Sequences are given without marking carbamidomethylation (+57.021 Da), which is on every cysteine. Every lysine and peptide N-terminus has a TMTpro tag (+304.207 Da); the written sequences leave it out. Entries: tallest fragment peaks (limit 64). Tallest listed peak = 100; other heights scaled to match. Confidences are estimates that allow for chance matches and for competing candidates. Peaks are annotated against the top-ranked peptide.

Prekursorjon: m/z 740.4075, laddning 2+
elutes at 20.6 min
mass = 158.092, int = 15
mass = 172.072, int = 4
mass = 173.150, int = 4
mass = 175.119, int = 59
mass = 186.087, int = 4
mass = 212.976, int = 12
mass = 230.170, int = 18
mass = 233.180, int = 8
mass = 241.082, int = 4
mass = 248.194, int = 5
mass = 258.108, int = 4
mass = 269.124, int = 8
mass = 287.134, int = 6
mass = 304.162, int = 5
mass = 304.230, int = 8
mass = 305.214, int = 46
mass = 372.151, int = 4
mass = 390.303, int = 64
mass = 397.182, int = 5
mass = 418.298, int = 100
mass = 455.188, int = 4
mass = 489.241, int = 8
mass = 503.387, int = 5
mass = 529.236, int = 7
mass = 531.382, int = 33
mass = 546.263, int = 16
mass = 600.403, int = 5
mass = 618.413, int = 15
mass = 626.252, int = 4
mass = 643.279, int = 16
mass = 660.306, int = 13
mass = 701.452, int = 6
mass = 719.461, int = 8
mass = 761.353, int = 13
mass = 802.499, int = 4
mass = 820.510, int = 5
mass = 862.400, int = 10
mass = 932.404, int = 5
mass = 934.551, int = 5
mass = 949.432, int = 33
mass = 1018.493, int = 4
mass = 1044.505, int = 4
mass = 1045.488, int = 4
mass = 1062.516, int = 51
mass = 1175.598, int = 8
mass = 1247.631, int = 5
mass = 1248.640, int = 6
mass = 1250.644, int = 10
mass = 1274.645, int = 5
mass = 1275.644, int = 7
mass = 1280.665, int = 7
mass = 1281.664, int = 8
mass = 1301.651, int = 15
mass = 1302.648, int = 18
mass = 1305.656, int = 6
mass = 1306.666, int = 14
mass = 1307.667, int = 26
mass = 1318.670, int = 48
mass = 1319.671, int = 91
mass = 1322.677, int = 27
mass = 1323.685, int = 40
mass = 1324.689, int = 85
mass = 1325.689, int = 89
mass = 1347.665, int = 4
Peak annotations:
m/z 175.119: y1+
m/z 304.162: y2+
m/z 489.241: y4+
m/z 546.263: y5+
m/z 660.306: y6+
m/z 761.353: y7+
m/z 862.400: y8+
m/z 949.432: y9+
m/z 1062.516: y10+
m/z 418.298: b1+
m/z 531.382: b2+
m/z 618.413: b3+
m/z 719.461: b4+
m/z 820.510: b5+
m/z 934.551: b6+
m/z 158.092: y1-NH3+
m/z 287.134: y2-NH3+
m/z 529.236: y5-NH3+
m/z 643.279: y6-NH3+
m/z 932.404: y9-NH3+
m/z 1044.505: y10-H2O+
m/z 1045.488: y10-NH3+
m/z 600.403: b3-H2O+
m/z 701.452: b4-H2O+
m/z 802.499: b5-H2O+
m/z 390.303: a1+
m/z 503.387: a2+
m/z 172.072: int(NG)
m/z 186.087: int(GQ)
m/z 258.108: int(QE)
m/z 372.151: int(GGQE)
m/z 305.214: tag ion
Shortlist:
1. IISTTNGGQER [99%]
Molecular formula: C55[13C]7H107N17[15N]2O22 | Precursor mass error: -0.6 ppm | Bonds covered: 9 of 10 | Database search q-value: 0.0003

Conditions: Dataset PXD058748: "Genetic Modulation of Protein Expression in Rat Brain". Source organism: Rattus norvegicus. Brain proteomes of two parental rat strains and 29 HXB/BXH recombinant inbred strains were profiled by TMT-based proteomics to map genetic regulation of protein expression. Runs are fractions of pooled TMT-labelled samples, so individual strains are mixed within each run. Conditions of this sample: material: whole brain. Proteolytic enzyme: trypsin. MS2 spectra: HCD, acquired on Orbitrap Fusion.